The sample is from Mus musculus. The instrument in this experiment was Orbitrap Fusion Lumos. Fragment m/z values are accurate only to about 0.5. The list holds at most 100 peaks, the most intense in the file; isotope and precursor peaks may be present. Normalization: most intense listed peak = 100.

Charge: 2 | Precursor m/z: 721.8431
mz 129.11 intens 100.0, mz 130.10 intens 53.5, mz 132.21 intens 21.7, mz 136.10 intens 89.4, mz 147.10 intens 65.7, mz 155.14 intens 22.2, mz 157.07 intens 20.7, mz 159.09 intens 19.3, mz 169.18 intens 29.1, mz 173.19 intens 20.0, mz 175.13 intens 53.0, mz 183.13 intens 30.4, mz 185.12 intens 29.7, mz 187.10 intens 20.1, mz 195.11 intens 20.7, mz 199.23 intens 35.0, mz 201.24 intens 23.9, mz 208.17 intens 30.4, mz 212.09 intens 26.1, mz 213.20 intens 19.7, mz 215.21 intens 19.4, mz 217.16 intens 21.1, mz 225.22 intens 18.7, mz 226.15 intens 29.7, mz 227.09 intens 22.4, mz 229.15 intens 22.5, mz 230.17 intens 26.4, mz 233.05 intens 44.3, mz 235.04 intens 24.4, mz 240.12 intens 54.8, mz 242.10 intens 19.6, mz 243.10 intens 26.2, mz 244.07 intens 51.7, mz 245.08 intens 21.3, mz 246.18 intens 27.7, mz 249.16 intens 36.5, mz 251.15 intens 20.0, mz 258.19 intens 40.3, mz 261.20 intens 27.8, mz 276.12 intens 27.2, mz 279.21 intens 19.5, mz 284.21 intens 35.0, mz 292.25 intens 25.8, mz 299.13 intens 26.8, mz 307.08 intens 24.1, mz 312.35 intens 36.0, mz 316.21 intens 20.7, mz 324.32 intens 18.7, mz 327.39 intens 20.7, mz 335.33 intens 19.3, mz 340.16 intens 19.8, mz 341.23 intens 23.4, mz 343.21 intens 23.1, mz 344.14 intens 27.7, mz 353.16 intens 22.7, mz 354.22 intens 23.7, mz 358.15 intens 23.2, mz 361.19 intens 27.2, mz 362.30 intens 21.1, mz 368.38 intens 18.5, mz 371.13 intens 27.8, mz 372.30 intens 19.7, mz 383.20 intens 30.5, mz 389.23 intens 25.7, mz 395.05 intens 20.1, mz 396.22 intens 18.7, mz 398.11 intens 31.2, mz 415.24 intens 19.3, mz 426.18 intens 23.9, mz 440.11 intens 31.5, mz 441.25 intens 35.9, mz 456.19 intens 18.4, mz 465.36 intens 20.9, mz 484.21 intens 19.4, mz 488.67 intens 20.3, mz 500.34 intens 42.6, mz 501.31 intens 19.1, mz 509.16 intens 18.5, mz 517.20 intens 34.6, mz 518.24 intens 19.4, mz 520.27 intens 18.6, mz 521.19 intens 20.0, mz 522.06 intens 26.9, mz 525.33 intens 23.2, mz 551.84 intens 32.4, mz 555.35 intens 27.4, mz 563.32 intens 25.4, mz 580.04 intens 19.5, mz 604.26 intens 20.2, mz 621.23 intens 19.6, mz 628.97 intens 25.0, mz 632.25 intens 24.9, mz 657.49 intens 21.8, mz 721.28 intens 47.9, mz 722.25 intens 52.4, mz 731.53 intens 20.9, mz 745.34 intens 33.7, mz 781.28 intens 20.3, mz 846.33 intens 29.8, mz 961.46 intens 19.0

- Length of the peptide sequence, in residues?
  Peptide length = 12 residues.

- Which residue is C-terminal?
  The residue is lysine (K).

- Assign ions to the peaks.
  129.11: y1-H2O
147.10: y1
212.09: a2
240.12: b2
276.12: y2
354.22: b3
389.23: y3
517.20: y4
580.04: b5-NH3
632.25: y5
745.34: y6
846.33: y7
961.46: y8

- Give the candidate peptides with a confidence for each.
  (-17.03)-QQNQDTLDQLEK 99%